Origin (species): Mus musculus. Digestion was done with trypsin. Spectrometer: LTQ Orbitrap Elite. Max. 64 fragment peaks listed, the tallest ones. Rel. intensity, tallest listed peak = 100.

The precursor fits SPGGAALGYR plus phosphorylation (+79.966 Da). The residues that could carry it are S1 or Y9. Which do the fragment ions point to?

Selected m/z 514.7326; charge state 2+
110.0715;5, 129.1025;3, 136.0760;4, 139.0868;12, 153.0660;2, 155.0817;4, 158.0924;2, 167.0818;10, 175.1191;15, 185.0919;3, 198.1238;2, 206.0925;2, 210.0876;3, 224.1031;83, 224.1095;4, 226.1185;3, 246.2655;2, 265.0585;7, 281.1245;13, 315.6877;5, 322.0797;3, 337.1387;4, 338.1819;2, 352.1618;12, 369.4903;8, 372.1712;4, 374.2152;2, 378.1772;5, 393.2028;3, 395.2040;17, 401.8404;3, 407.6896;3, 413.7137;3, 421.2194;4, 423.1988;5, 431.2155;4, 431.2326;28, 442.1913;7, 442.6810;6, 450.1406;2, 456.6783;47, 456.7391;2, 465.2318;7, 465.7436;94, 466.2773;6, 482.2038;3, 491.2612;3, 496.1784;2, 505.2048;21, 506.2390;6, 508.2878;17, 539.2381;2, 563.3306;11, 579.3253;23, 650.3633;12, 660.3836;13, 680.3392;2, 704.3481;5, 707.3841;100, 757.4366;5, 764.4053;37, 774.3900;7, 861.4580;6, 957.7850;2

It is on S1, making the peptide S(ph)PGGAALGYR. Fits S1, not Y9: y(9)++ at 431.2326, y(7) at 707.3841 and y(8) at 764.4053.

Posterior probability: 99%
Fragment ions:
* 136.0760 = immonium Y
* 155.0817 = int PG
* 158.0924 = y(1)-NH3
* 167.0818 = b(2)-H3PO4
* 175.1191 = y(1)
* 224.1031 = b(3)-H3PO4
* 265.0585 = b(2)
* 281.1245 = b(4)-H3PO4
* 322.0797 = b(3)
* 338.1819 = y(2)
* 352.1618 = b(5)-H3PO4
* 378.1772 = y(3)-NH3
* 395.2040 = y(3)
* 423.1988 = b(6)-H3PO4
* 431.2326 = y(9)++
* 450.1406 = b(5)
* 465.7436 = precursor-H3PO4++
* 491.2612 = y(4)-NH3
* 508.2878 = y(4)
* 579.3253 = y(5)
* 650.3633 = y(6)
* 707.3841 = y(7)
* 764.4053 = y(8)
* 861.4580 = y(9)